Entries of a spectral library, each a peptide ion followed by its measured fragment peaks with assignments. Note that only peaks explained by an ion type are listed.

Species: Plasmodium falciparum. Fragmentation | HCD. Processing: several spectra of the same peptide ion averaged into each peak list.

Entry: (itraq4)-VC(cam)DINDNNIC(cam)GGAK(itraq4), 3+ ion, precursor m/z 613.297
291.2145=0.24 "y1"
318.6643=0.16 "y5²⁺"
419.2705=0.15 "y3"
476.2929=0.68 "y4"
519.2360=0.23 "b3"
632.3164=0.30 "b4"
636.3236=1.00 "y5"
746.3615=0.21 "b5"
749.4106=0.17 "y6"
861.3831=0.24 "b6"
Probability correct: 99%

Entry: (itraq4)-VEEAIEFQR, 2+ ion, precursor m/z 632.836
101.0715=0.11 "Q immonium"
102.0555=0.13 "E immonium"
145.1087=1.00 "tag ion"
158.0931=0.12 "y1-NH3"
175.1197=0.64 "y1"
216.1832=0.24 "a1"
244.1785=0.23 "b1"
286.1533=0.16 "y2-NH3"
303.1793=0.07 "y2"
314.1717=0.08 "internal EAI"
330.1309=0.09 "internal EEA"
345.2271=0.07 "a2"
373.2221=0.16 "b2"
433.2210=0.12 "y3-NH3"
450.2483=0.33 "y3"
474.2718=0.07 "a3"
502.2659=0.32 "b3"
573.3035=0.49 "b4"
579.2918=0.15 "y4"
623.8351=0.07 "precursor-H2O²⁺"
686.3889=0.15 "b5"
692.3767=0.16 "y5"
763.4137=0.33 "y6"
815.4307=0.15 "b6"
892.4570=0.28 "y7"
1003.4877=0.08 "y8-H2O"
1021.4998=0.59 "y8"
Probability correct: 99%

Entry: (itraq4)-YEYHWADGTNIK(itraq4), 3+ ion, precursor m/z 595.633
110.0713=0.21 "H immonium"
136.0755=0.22 "Y immonium"
145.1079=0.21 "tag ion"
159.0918=0.37 "W immonium"
291.2145=1.00 "y1"
308.1722=0.06 "b1"
404.2984=0.34 "y2"
437.2149=0.16 "b2"
462.2120=0.19 "b5²⁺"
497.7313=0.19 "b6²⁺"
518.3425=0.29 "y3"
555.2440=0.22 "b7²⁺"
572.2833=0.22 "a3"
583.7547=0.07 "b8²⁺"
589.6301=0.17 "precursor-H2O³⁺"
600.2781=0.82 "b3"
619.3881=0.17 "y4"
676.4117=0.43 "y5"
709.3414=0.25 "a4"
737.3371=0.49 "b4"
791.4374=0.40 "y6"
844.4641=0.11 "y7-H2O"
845.4541=0.07 "y7-NH3"
862.4744=0.32 "y7"
Probability correct: 99%